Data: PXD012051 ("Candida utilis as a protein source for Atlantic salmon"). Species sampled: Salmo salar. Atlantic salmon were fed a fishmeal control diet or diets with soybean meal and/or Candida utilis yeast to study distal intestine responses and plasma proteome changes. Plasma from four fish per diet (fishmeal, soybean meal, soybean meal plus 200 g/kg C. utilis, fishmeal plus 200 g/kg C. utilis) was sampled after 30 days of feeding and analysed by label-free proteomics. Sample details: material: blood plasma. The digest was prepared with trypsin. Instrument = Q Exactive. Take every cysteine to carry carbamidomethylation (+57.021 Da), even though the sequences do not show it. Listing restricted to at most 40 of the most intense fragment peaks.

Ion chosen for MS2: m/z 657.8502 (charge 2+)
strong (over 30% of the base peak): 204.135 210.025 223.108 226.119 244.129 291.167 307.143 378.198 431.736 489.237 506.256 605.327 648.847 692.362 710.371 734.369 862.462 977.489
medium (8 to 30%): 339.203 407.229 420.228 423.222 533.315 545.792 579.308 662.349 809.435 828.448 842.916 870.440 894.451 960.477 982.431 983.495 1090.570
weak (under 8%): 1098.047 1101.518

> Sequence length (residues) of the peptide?
Residues: 12.

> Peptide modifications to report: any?
Reportable modification: yes; cyclisation to pyroglutamate on the N-terminus.

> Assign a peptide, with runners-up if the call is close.
  (-17.03)-QLLDKEVQSSGK (99%)

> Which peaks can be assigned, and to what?
y7 at 734.369 | y6 at 605.327 | y2 at 204.135 | y3 at 291.167 | y4 at 378.198 | y9 at 977.489 | y5-NH3 at 489.237 | y5 at 506.256 | y8 at 862.462 | b6-H2O at 692.362 | y8(2+) at 431.736 | b6 at 710.371 | int DK at 244.129 | precursor-H2O(2+) at 648.847 | b7 at 809.435 | y10(2+) at 545.792 | y8-NH3(2+) at 423.222 | y10 at 1090.570 | y9-NH3 at 960.477